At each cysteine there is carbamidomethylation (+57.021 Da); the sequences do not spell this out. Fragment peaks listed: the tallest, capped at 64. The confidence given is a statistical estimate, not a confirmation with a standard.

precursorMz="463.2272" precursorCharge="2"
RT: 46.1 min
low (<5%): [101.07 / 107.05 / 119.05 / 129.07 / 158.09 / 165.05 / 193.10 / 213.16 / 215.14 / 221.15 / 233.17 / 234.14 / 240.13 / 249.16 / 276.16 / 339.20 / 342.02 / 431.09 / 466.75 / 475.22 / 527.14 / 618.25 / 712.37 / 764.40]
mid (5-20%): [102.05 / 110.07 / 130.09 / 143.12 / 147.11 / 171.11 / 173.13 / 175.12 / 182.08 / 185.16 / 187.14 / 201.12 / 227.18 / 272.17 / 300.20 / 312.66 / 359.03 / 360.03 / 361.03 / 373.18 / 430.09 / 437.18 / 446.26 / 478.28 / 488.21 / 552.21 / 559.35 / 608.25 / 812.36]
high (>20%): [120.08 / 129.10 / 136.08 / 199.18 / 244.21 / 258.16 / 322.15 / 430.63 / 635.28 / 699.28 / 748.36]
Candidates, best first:
- IIFDDM(ox)R [confident, 99%]
Modifications: oxidation on M6
Precursor error: +2.5 ppm
Share of listed intensity explained: 50%
From protein: Protein arginine N-methyltransferase (EHI_158560, C4M7H0)
Residues: 369-375
Protein's organism: Entamoeba histolytica
Measured neutral mass: 924.440 Da
Fragment ions:
m/z 120.08: F immonium
m/z 158.09: y_1-NH3
m/z 175.12: y_1
m/z 199.18: a_2
m/z 227.18: b_2
m/z 258.16: y_2-CH4SO
m/z 322.15: y_2
m/z 373.18: y_3-CH4SO
m/z 437.18: y_3
m/z 488.21: y_4-CH4SO
m/z 552.21: y_4
m/z 635.28: y_5-CH4SO
m/z 699.28: y_5
m/z 748.36: y_6-CH4SO
m/z 812.36: y_6

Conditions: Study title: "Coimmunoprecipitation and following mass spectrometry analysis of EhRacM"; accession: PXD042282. The sample is from Entamoeba histolytica HM-1:IMSS. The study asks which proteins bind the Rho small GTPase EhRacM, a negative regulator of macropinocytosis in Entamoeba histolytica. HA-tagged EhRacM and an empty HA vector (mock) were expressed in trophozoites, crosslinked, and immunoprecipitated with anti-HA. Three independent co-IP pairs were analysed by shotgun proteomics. Cleavage enzyme: trypsin. The measurements were made on Orbitrap Fusion Lumos.